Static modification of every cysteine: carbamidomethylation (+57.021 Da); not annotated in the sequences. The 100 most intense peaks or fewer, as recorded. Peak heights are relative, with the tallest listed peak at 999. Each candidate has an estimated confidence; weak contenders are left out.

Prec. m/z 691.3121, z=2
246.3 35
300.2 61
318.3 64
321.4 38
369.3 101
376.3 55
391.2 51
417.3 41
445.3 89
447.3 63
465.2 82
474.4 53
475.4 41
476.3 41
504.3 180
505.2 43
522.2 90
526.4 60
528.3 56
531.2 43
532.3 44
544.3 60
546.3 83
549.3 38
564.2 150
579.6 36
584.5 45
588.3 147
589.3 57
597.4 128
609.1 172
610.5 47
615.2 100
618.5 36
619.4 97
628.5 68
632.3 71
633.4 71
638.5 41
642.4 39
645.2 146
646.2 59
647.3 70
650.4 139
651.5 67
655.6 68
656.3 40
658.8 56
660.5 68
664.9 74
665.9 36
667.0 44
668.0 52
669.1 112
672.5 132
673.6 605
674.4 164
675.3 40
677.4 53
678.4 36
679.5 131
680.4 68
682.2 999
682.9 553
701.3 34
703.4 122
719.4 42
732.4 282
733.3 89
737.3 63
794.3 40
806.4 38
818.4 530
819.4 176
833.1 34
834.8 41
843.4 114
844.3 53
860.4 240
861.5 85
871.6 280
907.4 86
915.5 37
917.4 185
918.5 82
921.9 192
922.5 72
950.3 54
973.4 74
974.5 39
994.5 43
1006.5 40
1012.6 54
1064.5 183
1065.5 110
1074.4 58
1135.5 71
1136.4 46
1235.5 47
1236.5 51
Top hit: STEFVDDGNGNVK (confidence 0.55) / SGYTIQSPDDGNK (confidence 0.40)
Different peptides fit this precursor.
Fragment matches (best match): {"246.3": "y2+", "417.3": "y4+", "531.2": "y5+", "588.3": "y6+", "703.4": "y7+", "818.4": "y8+", "917.4": "y9+", "1064.5": "y10+", "597.4": "y11++", "318.3": "b3+", "465.2": "b4+", "564.2": "b5+", "794.3": "b7+", "1235.5": "b12+", "546.3": "b5-H2O+", "682.2": "parent-H2O++", "589.3": "y6+ M+1", "819.4": "y8+ M+1", "918.5": "y9+ M+1", "1065.5": "y10+ M+1"}

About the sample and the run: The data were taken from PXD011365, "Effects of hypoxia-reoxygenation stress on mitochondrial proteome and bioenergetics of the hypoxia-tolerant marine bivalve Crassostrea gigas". Origin (species): Magallana gigas. Recorded for this sample: material: gill mitochondria; extract: phosphoprotein-enriched mitochondrial proteins. Cleaved with trypsin. The fragment scans are low resolution (about ±0.5 m/z).